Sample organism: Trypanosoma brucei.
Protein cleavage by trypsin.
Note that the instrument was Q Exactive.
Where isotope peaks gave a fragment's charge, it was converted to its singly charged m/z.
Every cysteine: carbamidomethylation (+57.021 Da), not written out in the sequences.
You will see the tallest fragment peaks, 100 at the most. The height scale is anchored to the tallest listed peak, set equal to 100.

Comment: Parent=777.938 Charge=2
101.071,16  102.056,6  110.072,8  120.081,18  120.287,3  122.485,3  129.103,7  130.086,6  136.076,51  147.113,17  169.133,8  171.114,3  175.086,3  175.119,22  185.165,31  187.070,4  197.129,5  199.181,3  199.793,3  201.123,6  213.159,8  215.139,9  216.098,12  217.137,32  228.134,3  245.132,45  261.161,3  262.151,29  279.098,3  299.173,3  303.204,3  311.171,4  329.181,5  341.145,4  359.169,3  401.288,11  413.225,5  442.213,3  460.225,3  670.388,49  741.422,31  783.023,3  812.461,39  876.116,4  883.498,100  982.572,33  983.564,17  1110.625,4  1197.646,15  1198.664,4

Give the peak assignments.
{"101.07": "immonium Q", "171.11": "internal VA", "175.12": "y(1)", "201.12": "internal LS", "216.10": "internal SQ", "217.14": "a(2)", "228.13": "internal QV", "245.13": "b(2)", "299.17": "internal QVA", "311.17": "internal AAAP", "329.18": "internal LSQ", "341.15": "internal APGD", "401.29": "y(3)", "460.23": "internal MLSQ", "670.39": "y(6)", "741.42": "y(7)", "812.46": "y(8)", "883.50": "y(9)", "982.57": "y(10)", "1110.63": "y(11)", "1197.65": "y(12)"}

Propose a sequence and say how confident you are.
  IMLSQVAAAPGDIIR (very strong, 99%)

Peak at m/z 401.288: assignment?
Ion: y(3). m/z: 401.288. Corresponds to the last 3 residues (IIR), charge 1+.

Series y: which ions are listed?
y1, y3, y6, y7, y8, y9, y10, y11 and y12.